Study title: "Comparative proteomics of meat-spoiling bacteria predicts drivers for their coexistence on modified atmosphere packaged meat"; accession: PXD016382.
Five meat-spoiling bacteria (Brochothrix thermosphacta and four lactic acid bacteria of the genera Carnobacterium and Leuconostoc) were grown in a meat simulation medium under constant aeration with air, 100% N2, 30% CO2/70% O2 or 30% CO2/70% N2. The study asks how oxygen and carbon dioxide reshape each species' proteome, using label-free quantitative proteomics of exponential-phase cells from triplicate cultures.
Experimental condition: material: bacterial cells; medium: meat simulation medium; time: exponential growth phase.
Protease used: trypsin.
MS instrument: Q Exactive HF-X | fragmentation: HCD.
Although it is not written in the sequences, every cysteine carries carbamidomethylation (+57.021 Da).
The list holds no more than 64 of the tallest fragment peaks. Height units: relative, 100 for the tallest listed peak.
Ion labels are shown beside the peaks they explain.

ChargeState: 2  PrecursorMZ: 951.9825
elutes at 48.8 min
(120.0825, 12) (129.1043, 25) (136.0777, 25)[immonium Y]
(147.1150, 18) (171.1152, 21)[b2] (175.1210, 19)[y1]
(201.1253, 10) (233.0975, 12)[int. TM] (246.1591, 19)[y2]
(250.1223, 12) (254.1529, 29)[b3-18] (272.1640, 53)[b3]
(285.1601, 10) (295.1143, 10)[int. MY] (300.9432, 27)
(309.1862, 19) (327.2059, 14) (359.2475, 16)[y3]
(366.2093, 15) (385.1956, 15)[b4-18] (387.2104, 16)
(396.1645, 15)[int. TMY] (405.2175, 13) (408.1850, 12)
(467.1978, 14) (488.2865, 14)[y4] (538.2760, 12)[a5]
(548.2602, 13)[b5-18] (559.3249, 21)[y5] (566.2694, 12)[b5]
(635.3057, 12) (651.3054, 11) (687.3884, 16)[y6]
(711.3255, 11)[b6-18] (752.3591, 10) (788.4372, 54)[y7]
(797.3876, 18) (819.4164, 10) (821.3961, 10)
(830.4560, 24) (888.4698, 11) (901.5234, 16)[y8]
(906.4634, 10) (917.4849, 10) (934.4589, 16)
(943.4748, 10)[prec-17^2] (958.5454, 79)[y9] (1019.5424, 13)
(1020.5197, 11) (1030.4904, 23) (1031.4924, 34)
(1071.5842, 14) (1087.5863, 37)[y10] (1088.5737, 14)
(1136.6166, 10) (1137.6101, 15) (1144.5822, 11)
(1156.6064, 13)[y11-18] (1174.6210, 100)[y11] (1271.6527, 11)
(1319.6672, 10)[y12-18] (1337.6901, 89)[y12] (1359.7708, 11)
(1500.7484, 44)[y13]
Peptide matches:
1. VATMYYSEGLTQAEIAR (confident)
Modifications: none | Calculated monoisotopic mass: 1901.9193 Da | Share of listed intensity explained: 60% | Backbone bonds with an ion: 15 of 16 | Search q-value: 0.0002 | Order not shown by the fragments: V1-A2